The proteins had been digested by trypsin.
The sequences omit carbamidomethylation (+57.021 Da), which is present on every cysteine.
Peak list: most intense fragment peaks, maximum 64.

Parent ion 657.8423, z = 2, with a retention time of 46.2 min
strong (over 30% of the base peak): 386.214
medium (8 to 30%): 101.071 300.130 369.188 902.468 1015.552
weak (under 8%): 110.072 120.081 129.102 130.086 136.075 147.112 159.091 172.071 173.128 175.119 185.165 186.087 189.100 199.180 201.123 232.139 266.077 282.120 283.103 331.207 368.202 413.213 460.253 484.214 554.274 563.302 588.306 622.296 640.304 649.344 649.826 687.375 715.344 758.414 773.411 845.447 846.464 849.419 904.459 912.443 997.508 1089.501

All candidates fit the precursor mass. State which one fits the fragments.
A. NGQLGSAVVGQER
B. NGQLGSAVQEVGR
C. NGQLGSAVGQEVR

Answer: B

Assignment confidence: 99%
Explained peaks:
902.47  y9
300.13  b3
1015.55  y10
101.07  imm. Q
175.12  y1
283.10  b3-NH3
845.45  y8
232.14  y2
687.38  y6
588.31  y5
758.41  y7
460.25  y4
413.21  b4
172.07  b2
331.21  y3
563.30  y11-H2O++
282.12  b3-H2O